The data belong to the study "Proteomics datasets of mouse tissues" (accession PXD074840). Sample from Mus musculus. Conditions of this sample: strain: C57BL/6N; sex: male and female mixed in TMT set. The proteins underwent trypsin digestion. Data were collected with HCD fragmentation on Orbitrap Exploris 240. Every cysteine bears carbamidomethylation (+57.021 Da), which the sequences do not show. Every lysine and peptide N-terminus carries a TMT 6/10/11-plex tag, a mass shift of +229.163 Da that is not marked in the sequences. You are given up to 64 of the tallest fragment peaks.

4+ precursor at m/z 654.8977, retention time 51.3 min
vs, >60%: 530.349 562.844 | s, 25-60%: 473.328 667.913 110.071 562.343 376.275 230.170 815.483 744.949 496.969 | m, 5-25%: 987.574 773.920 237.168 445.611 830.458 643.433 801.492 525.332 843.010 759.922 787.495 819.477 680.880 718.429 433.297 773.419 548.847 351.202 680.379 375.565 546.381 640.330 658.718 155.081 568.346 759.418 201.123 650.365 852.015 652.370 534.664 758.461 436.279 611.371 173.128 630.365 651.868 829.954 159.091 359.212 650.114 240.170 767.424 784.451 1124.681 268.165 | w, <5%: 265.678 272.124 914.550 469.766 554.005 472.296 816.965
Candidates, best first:
1) EIGTHKPLPGITVGDIGPK, 99%
PTMs: only the fixed ones
Chemical formula: C111[13C]12H205N26[15N]3O32
Error: -0.1 ppm
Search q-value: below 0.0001
Order not shown by the fragments: G3-T4, P9-G10
Identified fragments: immonium H 110.07, int(PG) 155.08, int(TV-CO) 173.13, int(TV) 201.12, intact tag 230.17, y2^2 237.17, y3^2 265.68, int(LPG) 268.17, int(VGD) 272.12, b1 359.21, b6^3 375.57, y1 376.28, b8^3 445.61, b2 472.30, y2 473.33, b10^3 496.97, y3 530.35, b11^3 534.66, b6^2 562.84, b12^3 568.35, b7^2 611.37, b4 630.37, y4 643.43, b15^3 658.72, b8^2 667.91, b10^2 744.95, y5 758.46, b5 767.42, b11^2 801.49, y6 815.48, b12-H2O^2 843.01, b12^2 852.02, y7 914.55, b15^2 987.57, b6 1124.68